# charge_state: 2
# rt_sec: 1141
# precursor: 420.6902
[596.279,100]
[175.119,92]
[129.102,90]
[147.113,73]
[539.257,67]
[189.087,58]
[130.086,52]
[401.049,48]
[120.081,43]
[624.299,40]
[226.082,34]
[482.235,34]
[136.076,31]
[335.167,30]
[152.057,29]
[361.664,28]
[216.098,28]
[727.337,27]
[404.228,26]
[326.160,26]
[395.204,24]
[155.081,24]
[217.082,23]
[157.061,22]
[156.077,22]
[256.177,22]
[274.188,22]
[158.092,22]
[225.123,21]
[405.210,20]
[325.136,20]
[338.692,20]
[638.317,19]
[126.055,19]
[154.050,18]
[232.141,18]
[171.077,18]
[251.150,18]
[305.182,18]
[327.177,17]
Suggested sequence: SEDGFGTK
Confidence: leaning
Alternative assignments: none
Assigned peaks:
147.113	y1
305.182	y3
624.299	y6
217.082	b2
129.102	y1-H2O
130.086	y1-NH3
189.087	a2
120.081	Imm-F

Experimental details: The material is from Homo sapiens. The sample: strain: MOLM-14; material: cells; genotype: NRAS G12C; extract: multiplexed kinase inhibitor bead enrichment. Proteins were digested with trypsin. Peptides were fragmented with HCD and the spectra were recorded on Q Exactive HF.